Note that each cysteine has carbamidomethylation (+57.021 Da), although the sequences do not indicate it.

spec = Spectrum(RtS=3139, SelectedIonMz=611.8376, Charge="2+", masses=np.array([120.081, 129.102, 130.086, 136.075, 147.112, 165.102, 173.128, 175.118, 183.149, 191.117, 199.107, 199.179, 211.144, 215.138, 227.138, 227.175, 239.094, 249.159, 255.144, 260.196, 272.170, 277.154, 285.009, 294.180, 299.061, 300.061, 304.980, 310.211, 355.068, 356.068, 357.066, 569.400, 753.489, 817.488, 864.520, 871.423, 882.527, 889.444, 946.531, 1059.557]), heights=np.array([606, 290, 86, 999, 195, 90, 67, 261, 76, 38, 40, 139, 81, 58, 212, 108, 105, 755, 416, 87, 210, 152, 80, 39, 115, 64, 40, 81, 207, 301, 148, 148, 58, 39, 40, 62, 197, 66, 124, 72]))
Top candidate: YIETM[Oxidation]PLVIK
Confidence: 99%
PTMs: oxidation on M5
Calculated monoisotopic mass: 1221.6679 Da
Precursor error: -5.9 ppm
Matched intensity: 46%
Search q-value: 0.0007
Fragment ions: y(1) 147.112, y(2) 260.196, y(5) 569.400, y(7) 817.488, y(8) 946.531, b(2) 277.154, y(1)-H2O 129.102, y(1)-NH3 130.086, y(7)-CH4SO 753.489, y(8)-CH4SO 882.527, a(2) 249.159, internal PLV 310.211, Y immonium 136.075

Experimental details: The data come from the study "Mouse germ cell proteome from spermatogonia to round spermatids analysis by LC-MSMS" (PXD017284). Sample species: Mus musculus. Digestion enzyme: trypsin. Spectra were recorded on Q Exactive HF using HCD fragmentation.